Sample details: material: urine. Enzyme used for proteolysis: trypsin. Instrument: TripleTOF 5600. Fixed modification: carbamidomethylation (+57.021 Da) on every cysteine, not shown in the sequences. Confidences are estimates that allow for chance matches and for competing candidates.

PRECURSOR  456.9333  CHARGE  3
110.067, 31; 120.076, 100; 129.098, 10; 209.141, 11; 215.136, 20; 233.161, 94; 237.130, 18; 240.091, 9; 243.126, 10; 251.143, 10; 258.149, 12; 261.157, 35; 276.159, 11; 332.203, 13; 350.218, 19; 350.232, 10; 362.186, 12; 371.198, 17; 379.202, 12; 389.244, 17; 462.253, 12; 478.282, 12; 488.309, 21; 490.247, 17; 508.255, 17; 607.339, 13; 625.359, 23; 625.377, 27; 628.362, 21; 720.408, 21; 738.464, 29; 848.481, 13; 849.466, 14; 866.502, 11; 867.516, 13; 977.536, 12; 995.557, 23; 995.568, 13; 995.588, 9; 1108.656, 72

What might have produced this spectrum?
LFLEQIHVLEK - 0.99

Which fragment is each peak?
233.161 -> a2, 258.149 -> y2-H2O, 261.157 -> b2, 276.159 -> y2, 371.198 -> LEQ internal, 389.244 -> y3, 478.282 -> QIHV internal, 488.309 -> y4, 508.255 -> EQIH internal, 625.359 -> y5, 628.362 -> y10^2, 738.464 -> y6, 849.466 -> y7-NH3, 866.502 -> y7, 977.536 -> y8-H2O, 995.557 -> y8, 1108.656 -> y9

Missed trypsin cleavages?
No site was missed.

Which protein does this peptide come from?
Major urinary protein 2 (Mup2, P11589), residues 58 to 68 (not unique: other genes encoding it, 2).

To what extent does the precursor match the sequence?
theoretical_mz=456.9344; error=-2.3 ppm.

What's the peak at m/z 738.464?
That peak, m/z 738.464, is y6: the last 6 residues (IHVLEK), charge 1+.